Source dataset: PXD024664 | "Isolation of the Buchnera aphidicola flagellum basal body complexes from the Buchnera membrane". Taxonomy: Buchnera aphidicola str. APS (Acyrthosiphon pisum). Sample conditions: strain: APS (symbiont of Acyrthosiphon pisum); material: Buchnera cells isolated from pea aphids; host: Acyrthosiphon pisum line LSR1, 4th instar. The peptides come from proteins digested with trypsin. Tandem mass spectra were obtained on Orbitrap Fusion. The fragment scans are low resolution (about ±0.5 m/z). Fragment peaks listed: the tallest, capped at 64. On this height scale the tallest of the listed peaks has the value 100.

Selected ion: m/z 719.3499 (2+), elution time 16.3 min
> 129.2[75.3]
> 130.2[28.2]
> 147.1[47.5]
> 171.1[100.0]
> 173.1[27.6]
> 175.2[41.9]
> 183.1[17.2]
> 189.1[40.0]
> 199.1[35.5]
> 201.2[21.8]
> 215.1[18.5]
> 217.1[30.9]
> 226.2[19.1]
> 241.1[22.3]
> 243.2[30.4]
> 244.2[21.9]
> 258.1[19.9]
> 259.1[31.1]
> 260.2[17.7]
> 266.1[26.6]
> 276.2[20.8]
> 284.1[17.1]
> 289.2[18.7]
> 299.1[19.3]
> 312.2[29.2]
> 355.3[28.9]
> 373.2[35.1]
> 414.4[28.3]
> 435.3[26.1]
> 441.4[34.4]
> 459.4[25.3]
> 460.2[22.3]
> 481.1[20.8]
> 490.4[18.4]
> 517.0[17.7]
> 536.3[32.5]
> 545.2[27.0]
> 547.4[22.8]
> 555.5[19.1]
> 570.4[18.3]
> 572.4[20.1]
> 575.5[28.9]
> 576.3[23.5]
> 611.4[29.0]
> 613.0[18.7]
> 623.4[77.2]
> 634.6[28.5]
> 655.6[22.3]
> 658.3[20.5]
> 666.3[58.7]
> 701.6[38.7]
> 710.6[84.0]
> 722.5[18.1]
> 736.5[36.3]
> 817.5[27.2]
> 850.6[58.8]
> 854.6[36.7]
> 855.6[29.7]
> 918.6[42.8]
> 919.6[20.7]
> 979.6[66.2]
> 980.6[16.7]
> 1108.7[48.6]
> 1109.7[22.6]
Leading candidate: ESLEENISTC(cam)KK, 99%
Mods: carbamidomethylation on C10
Molecular formula: C58H100N16O24S
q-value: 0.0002
Stretches of unproven order: E1-S2, C10-K11
Peak labels: 129.2: y1-H2O; 147.1: y1; 189.1: a2; 199.1: b2-H2O; 217.1: b2; 312.2: b3-H2O; 435.3: y3; 459.4: b4; 490.4: y8^2; 536.3: y4; 570.4: b5-H2O; 611.4: y10^2; 623.4: y5; 710.6: p-H2O^2; 736.5: y6; 850.6: y7; 979.6: y8; 980.6: y8 isotope; 1108.7: y9; 1109.7: y9 isotope